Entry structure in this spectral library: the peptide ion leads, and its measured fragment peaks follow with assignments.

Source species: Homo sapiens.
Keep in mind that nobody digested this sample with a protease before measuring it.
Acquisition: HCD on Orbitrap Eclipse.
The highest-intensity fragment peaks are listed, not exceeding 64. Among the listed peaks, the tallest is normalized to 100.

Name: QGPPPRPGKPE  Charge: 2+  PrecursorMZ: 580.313
120.0796 5
129.1007 34
140.0805 3
147.0755 3
156.0754 5
168.0755 6 b2-H2O
181.5597 5
186.1233 3
197.1629 4
210.0242 4
226.1184 4
229.1560 3
230.6418 4
242.1859 5
245.1124 21 y2
246.1196 3
253.1215 4
257.1938 4
266.1128 4 b3-NH3
283.1338 4
294.1654 4
352.1510 4
355.1618 3
355.2695 3
371.2594 5
379.7687 7
381.2080 5
423.2854 3
423.7766 15
432.2891 100
435.2310 10
435.5689 5
437.1790 8
439.2543 3 y8^2
465.1782 8
482.2716 4
483.3719 4
487.7757 16 y9^2
509.3033 6
515.5887 4
515.9268 4
517.3534 3
547.5806 3
562.2401 5
563.2570 3
571.3058 17 p-H2O^2
571.8022 28 p-NH3^2
574.2736 5
574.6292 6
574.9528 3
575.2908 3
592.3153 4
614.8384 3
622.3889 9
735.4745 9
736.4679 4
780.4337 9 y7
787.4250 5 b8
863.5676 4
877.4868 14 y8
898.4888 10 b9-NH3
915.5159 8 b9
916.5039 4
974.5401 11 y9
Match confidence: 99%

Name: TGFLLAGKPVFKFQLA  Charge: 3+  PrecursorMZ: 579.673
120.0789 100 imm F
129.1003 54
133.0839 10
147.0998 35
159.0745 21 b2
169.1311 10
178.0514 5
181.5370 7
181.5686 9
186.1218 37
197.1266 8
199.1800 8
203.1335 8
205.0975 10
210.0237 7
227.1751 7
233.1639 14
257.1582 16 internal AGK
261.1175 9
263.1024 9
276.1279 10
306.1428 55 b3
307.1424 13
318.1764 8
322.8204 5
335.1534 10
344.1909 11
387.2017 6
389.2098 7
391.2260 7
419.2250 13 b4
472.2867 14
475.2782 14 y8^2
497.2628 11
527.3209 6
532.3199 6 b5
558.3246 14
562.3097 6
568.3434 8
570.3095 8
585.3242 7
601.3590 12
603.3522 29 b6
659.8937 40 y12^2
660.9127 15
716.4367 22 y13^2
716.9376 24 y13^2 isotope
747.4172 13 internal PVFKFQ
753.4303 17 y6
775.4335 12
789.9728 13 y14^2
790.4639 14
818.4954 11 y15^2
818.9716 11
831.4437 7
860.5034 13
861.5145 13
901.5015 9
902.5129 10
949.5474 56 y8
995.5557 46
1011.5287 16
1116.6592 8
1117.6488 8 y10-NH3
Match confidence: 99%

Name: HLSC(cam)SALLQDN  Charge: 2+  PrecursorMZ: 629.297
120.0801 10
129.1010 27
133.0596 11 y1
136.0744 14
147.1010 7
178.0526 22
181.5442 7
188.0685 6
210.0242 35
215.1377 24
229.1539 12
231.0603 7 y2-NH3
242.1916 6
248.0860 14 y2
249.9487 8
251.1483 8 b2
265.9568 19
266.9452 9
267.9591 61
268.9577 100
273.1439 15
299.9310 15
300.9297 10
341.1078 6
358.1299 7 y3-H2O
367.1383 12
376.1509 8 y3
386.2300 10
417.9404 30
438.1743 12
439.2010 10
458.1550 15
459.1519 10
477.9853 8
580.3091 7
602.3069 6 y5
611.2853 9
611.9432 9
612.9415 10
615.3212 6
623.3189 7
636.9890 13
637.3230 14
637.6656 10
638.2665 8 b6-H2O
648.0144 23
648.3431 26
648.6807 10
656.2882 24 b6
661.3609 13
661.6978 13
662.0358 7
707.3514 7
713.3682 6
727.3501 7
728.3856 9
741.3678 9 a7
751.3589 7 b7-H2O
760.3856 8 y7
769.3610 42 b7
800.3623 6
882.4435 25 b8
883.4297 13
1010.4949 15 b9
Match confidence: 99%

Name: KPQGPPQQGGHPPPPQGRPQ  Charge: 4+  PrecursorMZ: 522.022
129.1023 35
181.5379 32
181.5735 36
226.1177 30
229.1585 21
244.1326 29 y2
296.8290 25
298.0950 21
367.2053 31 b7^2
390.2191 21 y7^2
403.5262 45
410.2122 25
411.2380 48 b4
427.2160 31
434.7017 32
439.2365 21
444.2473 19
457.2566 49 y4
458.7430 26
459.2523 26
482.2231 27
487.2688 55 y9^2
487.7605 35
491.7442 26
495.2727 25
500.2874 21
503.2148 45
504.2032 32
507.2625 27
507.9446 25
508.2847 72 b5
510.6052 23
515.9367 20
516.2811 100
547.2711 25 y10-NH3^2
556.7902 27 b11^2
557.2850 40
558.9636 37 y16^3
559.3019 47 y16^3 isotope
571.3324 22
572.3369 35
576.3150 43
585.3117 30 y5
605.3116 36 b12^2
609.8275 24
625.3298 27
645.3185 24 b13-NH3^2
651.3121 55
657.9724 26
668.3463 45 y13-NH3^2
677.3591 31
682.3654 83 y6
683.3594 23
709.3032 29
720.3674 83
721.3834 29
730.3366 75
779.4143 28 y7
810.3339 29
876.4899 21 y8
881.3722 32
956.4720 22
973.5389 68 y9
996.3950 35
Match confidence: 99%

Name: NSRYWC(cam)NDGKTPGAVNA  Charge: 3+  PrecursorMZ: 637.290
122.0630 17
124.0386 36
124.9905 18
129.1007 25
130.0648 24
136.0745 43 imm Y
155.0803 50
169.0612 23
170.0441 61
173.1271 32
181.5541 97
187.0703 100 y2-NH3
189.1214 26
204.0969 88 y2
220.2421 24
226.1179 89 internal PGA
325.1913 29
358.1886 31 b3
385.6185 26
414.4293 28
521.2460 42 b4
582.0538 29
585.2982 28
594.3109 29
613.7933 52
631.9891 34
681.3256 32
691.8113 41 b11^2
692.2919 41
697.3444 29
707.3176 45 b5
708.3300 39
768.8374 35 b13^2
776.3763 45
782.0565 46
782.3517 51
795.3484 58 b14-H2O^2
795.8466 72 b14-NH3^2
796.3418 76 b14-NH3^2 isotope
798.3961 41
804.3646 72 b14^2
812.3745 68
812.8853 96
844.8687 51 b15-H2O^2
845.3916 38 b15-NH3^2
845.8825 45 y15-H2O^2
847.9361 35
848.4164 71
853.8729 37 b15^2
854.3972 57
861.9005 50
862.9344 34
911.4146 46
1096.4294 81 b8
1097.4506 52
1153.4703 59 b9
1170.4845 73
1281.5415 35 b10
Match confidence: 99%